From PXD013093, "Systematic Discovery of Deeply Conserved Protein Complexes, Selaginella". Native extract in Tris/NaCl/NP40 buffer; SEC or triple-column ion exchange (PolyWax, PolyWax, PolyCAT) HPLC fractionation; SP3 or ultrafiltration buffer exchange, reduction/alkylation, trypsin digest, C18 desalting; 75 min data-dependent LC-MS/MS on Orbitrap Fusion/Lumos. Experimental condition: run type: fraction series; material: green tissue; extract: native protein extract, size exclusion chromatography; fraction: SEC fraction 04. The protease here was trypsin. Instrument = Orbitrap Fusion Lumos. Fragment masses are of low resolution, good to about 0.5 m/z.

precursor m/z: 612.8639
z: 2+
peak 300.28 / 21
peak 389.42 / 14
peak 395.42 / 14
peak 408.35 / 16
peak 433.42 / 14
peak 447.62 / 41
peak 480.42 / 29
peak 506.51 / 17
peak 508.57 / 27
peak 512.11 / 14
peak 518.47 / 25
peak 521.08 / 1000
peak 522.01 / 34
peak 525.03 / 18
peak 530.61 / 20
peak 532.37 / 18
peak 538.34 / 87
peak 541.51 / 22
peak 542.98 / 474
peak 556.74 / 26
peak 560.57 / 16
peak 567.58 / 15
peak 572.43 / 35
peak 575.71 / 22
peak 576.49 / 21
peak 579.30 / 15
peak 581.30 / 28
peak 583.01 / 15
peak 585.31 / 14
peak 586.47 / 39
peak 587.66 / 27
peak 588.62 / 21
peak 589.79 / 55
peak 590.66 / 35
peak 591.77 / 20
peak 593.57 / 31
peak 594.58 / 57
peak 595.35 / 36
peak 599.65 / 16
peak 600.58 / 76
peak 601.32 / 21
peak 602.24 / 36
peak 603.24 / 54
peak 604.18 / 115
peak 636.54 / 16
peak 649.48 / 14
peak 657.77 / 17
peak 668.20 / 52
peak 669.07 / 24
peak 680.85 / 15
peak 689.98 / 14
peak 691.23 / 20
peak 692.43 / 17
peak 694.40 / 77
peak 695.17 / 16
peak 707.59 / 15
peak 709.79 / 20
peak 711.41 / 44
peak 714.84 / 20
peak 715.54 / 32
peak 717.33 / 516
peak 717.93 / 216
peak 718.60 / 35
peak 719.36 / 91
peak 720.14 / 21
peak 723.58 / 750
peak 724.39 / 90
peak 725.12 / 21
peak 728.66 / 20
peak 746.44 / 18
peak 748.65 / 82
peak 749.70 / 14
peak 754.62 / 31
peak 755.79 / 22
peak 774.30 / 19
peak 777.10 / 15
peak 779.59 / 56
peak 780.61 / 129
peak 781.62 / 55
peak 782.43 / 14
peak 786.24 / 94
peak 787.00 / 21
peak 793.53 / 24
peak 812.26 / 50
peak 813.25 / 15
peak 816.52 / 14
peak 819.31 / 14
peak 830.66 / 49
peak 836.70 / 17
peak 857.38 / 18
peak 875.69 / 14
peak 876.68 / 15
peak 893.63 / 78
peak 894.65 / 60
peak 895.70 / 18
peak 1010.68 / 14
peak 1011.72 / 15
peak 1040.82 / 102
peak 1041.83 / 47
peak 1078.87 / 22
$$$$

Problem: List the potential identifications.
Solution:
1) IAPLLQAEELK (prob. 99%)

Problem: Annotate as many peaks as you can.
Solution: b5 (508.57); y4 (518.47); y9^2 (521.08); y5-NH3 (572.43); precursor-H2O^2 (604.18); y6 (717.33); y7 (830.66); y9 (1040.82); y9+i (1041.83); b10 (1078.87)